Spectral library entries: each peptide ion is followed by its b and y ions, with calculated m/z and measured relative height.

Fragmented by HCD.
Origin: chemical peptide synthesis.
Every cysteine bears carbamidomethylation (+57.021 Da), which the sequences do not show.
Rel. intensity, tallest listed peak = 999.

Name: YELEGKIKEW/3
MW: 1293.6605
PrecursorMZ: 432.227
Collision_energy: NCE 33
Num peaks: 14
205.097 999 y1
293.113 874 b2
334.140 196 y2
352.211 34 y5++
380.721 398 y6++
406.197 90 b3
445.243 216 y7++
462.235 964 y3
501.785 400 y8++
566.306 157 y9++
575.319 539 y4
703.414 177 y5
760.435 690 y6
889.478 402 y7

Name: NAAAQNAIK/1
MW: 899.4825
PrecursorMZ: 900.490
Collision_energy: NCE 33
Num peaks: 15
147.113 91 y1
186.087 396 b2
257.124 509 b3
260.197 128 y2
328.162 510 b4
331.234 198 y3
445.277 630 y4
456.220 433 b5
570.263 295 b6
573.336 363 y5
641.300 999 b7
644.373 485 y6
715.410 241 y7
754.384 182 b8
786.447 107 y8

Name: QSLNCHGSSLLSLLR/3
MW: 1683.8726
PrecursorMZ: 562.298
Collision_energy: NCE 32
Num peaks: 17
175.119 152 y1
216.098 40 b2
288.203 89 y2
301.205 19 y5++
401.287 147 y3
488.319 999 y4
541.819 176 y10++
601.403 702 y5
621.835 95 y11++
678.856 201 y12++
714.487 108 y6
735.398 143 y13++
778.914 188 y14++
801.519 206 y7
888.551 162 y8
945.573 397 y9
1082.632 73 y10

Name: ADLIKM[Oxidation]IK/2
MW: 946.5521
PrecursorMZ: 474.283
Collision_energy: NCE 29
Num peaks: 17
147.113 348 y1
187.071 343 b2
260.197 99 y2
268.167 30 y4++
300.155 677 b3
324.709 96 y5++
381.251 924 y6++
407.232 282 y3
413.239 96 b4
438.765 639 y7++
535.327 999 y4
541.334 26 b5
648.411 864 y5
688.370 102 b6
761.495 313 y6
801.454 69 b7
876.522 92 y7

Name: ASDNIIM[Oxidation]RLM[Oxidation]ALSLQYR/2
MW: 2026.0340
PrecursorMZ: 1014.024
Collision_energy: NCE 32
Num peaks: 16
175.119 999 y1
274.103 39 b3
338.182 135 y2
388.146 267 b4
466.241 92 y3
501.230 330 b5
579.325 111 y4
614.314 125 b6
633.853 85 y10++
666.357 276 y5
779.441 176 y6
850.478 373 y7
877.476 603 y14++
917.451 80 b8
997.514 161 y8
1110.598 110 y9

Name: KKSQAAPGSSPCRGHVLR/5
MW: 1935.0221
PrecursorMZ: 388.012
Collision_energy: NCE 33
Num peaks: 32
129.102 335 b2++
172.618 5 b3++
175.119 397 y1
194.139 17 y3++
257.197 27 b2
262.669 60 y4++
272.166 34 b5++
288.203 137 y2
291.180 7 y5++
307.685 42 b6++
332.184 159 y8+++
344.229 24 b3
356.211 5 b7++
361.194 55 y9+++
369.230 36 y6++
384.722 33 b8++
387.271 93 y3
390.205 8 y10+++
409.212 37 y11+++
428.238 20 b9++
441.563 408 y12+++
449.245 157 y7++
472.288 16 b4
497.772 578 y8++
524.330 18 y4
541.288 196 y9++
543.325 65 b5
581.352 51 y5
584.804 263 y10++
613.315 999 y11++
661.841 34 y12++
881.462 7 b17++

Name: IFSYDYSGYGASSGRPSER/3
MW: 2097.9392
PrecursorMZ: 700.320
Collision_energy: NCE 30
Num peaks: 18
175.119 95 y1
261.160 257 b2
348.192 83 b3
438.220 10 y8++
473.739 14 y9++
488.246 51 y4
502.249 61 y10++
583.781 37 y11++
612.292 160 y12++
626.282 18 b5
655.808 315 y13++
701.369 191 y6
737.339 439 y14++
794.853 400 y15++
876.377 269 b7
876.385 269 y16++
919.901 999 y17++
993.435 160 y18++

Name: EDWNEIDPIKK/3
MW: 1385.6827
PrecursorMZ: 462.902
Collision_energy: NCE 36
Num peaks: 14
147.113 227 y1
243.176 289 y4++
245.077 51 b2
275.208 490 y2
300.689 23 y5++
388.292 117 y3
431.156 16 b3
485.345 999 y4
545.199 48 b4
600.372 271 y5
674.242 45 b5
713.456 130 y6
842.498 75 y7
956.541 43 y8

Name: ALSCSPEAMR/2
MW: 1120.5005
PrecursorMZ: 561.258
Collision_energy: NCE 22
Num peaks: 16
175.119 60 y1
185.128 411 b2
272.160 168 b3
306.159 27 y2
377.197 69 y3
425.681 100 y7++
432.191 47 b4
469.197 863 y8++
506.239 22 y4
519.223 143 b5
525.739 185 y9++
603.292 800 y5
690.324 478 y6
850.355 316 y7
937.387 999 y8
947.396 31 b9

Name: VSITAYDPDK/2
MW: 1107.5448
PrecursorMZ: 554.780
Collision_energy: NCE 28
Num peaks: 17
147.113 31 y1
187.108 214 b2
262.140 17 y2
300.192 24 b3
354.664 4 y6++
359.193 425 y3
401.239 63 b4
405.187 24 y7++
461.729 68 y8++
472.277 13 b5
474.219 87 y4
637.283 239 y5
708.320 450 y6
750.367 9 b7
809.368 999 y7
922.452 356 y8
1009.484 356 y9

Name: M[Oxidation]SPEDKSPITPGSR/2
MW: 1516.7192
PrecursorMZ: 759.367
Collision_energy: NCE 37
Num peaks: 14
175.119 123 y1
235.075 146 b2
416.225 435 y4
471.772 47 y9++
517.273 169 y5
630.357 62 y6
642.333 248 y12++
685.849 55 y13++
727.410 999 y7
814.442 750 y8
942.537 346 y9
1057.564 227 y10
1186.606 108 y11
1283.659 194 y12

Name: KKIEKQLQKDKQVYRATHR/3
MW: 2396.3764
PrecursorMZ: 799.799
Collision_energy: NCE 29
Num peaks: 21
129.102 263 b2++
175.119 403 y1
257.197 158 b2
370.281 152 b3
484.263 40 y4
499.324 166 b4
579.828 999 y9++
627.419 143 b5
637.342 110 y10++
701.389 92 y11++
755.477 69 b6
765.418 209 y12++
821.960 336 y13++
868.561 53 b7
885.990 638 y14++
950.037 622 y15++
1014.559 763 y16++
1071.101 885 y17++
1112.140 305 b18++
1135.148 109 y18++
1239.742 274 b10

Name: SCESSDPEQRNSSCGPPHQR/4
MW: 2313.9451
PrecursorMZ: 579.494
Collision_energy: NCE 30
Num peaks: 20
175.119 58 y1
248.070 532 b2
317.675 98 y5++
346.185 148 y6++
377.113 179 b3
469.717 85 y8++
537.289 121 y4
550.590 999 y14+++
588.933 109 y15+++
617.943 181 y16+++
634.342 140 y5
646.954 464 y17+++
689.968 309 y18+++
691.363 165 y6
712.334 163 y12++
776.855 73 y13++
825.382 910 y14++
851.394 77 y7
882.895 140 y15++
926.411 111 y16++

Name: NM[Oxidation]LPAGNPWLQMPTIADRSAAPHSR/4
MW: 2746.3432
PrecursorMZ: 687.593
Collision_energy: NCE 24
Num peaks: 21
175.119 35 y1
262.086 251 b2
375.170 217 b3
460.244 122 y13+++
498.752 26 y9++
503.925 35 y14+++
543.260 50 b5
584.305 36 y16+++
638.337 33 y6
641.337 26 y12++
678.683 291 y18+++
689.863 999 y13++
714.324 340 b7
755.383 437 y14++
791.734 171 y22+++
811.377 113 b8
819.412 859 y15++
875.954 477 y16++
968.994 77 y17++
997.456 88 b9
1017.521 58 y18++